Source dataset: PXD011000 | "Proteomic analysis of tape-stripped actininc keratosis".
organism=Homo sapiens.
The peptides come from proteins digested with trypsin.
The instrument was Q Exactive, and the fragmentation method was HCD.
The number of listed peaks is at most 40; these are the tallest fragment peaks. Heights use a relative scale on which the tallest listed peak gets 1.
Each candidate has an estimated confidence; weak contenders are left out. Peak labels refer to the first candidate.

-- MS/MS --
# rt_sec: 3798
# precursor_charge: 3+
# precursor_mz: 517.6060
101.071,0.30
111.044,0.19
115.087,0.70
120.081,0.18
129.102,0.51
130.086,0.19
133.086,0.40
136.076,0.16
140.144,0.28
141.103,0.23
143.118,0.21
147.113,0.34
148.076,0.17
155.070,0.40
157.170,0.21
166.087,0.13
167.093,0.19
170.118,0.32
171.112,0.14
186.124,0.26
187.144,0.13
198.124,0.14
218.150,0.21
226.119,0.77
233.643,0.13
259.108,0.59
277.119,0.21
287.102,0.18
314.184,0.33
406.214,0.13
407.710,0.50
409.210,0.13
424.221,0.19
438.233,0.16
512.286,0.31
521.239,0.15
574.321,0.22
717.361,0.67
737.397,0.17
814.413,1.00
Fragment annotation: {"y1 +K": 147.113, "y3 +C(cam)V": 406.214, "y4 +D": 521.239, "y6 +PV": 717.361, "y7 +P": 814.413, "y7++": 407.710, "b1 +(cam)-K": 186.124, "b2 +Q": 314.184, "b4 +PT": 512.286, "b6 +PQ": 737.397, "y1-H2O": 129.102, "y1-NH3": 130.086, "b7-NH3++": 409.210, "internal QPTP": 424.221, "Q immonium": 101.071}
Rank 1: (cam)-KQPTPQPPVDC(cam)VK - medium, 75%; or K(cam)QPTPQPPVDC(cam)VK - very low, 10%
From protein: Loricrin (LORICRIN, P23490)
Residues: 6-18